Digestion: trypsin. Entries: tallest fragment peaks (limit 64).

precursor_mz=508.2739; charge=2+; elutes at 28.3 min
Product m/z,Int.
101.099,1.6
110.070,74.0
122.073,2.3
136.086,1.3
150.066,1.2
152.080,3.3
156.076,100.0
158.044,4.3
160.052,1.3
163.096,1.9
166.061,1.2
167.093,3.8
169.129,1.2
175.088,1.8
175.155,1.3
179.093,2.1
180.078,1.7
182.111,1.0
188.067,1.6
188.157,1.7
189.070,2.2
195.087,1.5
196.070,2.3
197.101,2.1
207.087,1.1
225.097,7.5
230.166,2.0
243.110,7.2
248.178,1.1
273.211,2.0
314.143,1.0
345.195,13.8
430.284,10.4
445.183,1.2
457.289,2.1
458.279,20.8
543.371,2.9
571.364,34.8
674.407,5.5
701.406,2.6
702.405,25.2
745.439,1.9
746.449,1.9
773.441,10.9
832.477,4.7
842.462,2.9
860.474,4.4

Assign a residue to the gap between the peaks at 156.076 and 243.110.
The step is 87.034; serine (S) has residue mass 87.032 and matches it.

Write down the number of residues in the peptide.
Number of residues: 7.

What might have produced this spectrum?
1. (+229.16)-DIIMASH - confident

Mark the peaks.
| m/z | ion |
|---|---|
| 156.076 | y1 |
| 110.070 | imm H |
| 571.364 | b3 |
| 702.405 | b4 |
| 458.279 | b2 |
| 345.195 | b1 |
| 773.441 | b5 |
| 430.284 | a2 |
| 225.097 | y2-H2O |
| 243.110 | y2 |
| 674.407 | a4 |
| 832.477 | a6 |
| 860.474 | b6 |
| 842.462 | b6-H2O |
| 543.371 | a3 |
| 445.183 | y4 |
| 314.143 | y3 |

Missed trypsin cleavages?
Count: 0.